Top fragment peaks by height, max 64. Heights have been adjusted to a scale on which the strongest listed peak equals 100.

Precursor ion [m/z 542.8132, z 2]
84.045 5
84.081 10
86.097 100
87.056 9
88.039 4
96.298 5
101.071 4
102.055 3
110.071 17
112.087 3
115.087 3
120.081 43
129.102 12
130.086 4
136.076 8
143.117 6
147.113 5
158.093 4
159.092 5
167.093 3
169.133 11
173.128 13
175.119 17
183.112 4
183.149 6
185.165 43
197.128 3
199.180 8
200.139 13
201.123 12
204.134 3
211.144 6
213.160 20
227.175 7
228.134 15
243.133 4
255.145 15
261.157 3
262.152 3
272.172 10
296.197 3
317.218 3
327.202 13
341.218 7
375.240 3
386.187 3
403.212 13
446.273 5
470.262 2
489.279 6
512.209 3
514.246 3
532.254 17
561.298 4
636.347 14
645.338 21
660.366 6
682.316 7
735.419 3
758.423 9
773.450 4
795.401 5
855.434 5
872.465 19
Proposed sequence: VLNLLEMPR
ID confidence: 0.99
Mods: none | Calculated monoisotopic mass: 1083.6111 Da | Bonds covered: 7 of 8 | Taxon: Escherichia coli | Neutral mass: 1083.612 Da | Order taken from the database: V1-L2
Ion assignments: {"imm. L/I": 86.097, "a2": 185.165, "y5": 645.338, "b2": 213.160, "y7": 872.465, "y4": 532.254, "y1": 175.119, "y2-NH3": 255.145, "int. LN": 228.134, "y3": 403.212, "int. LN-CO": 200.139, "b3": 327.202, "y2": 272.172, "y6": 758.423, "imm. N": 87.056, "int. LL-CO": 199.180, "int. LNL": 341.218, "int. LL": 227.175, "imm. E-H2O": 84.045, "y7-NH3": 855.434, "int. LE": 243.133, "y1-NH3": 158.093, "imm. E": 102.055, "y3-NH3": 386.187, "imm. R-NH3": 112.087, "y4-H2O": 514.246, "int. NLLE": 470.262}

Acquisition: The sample under study is from Escherichia coli. Peptides were generated by digestion with trypsin. Note that the data were acquired on Q Exactive with HCD fragmentation.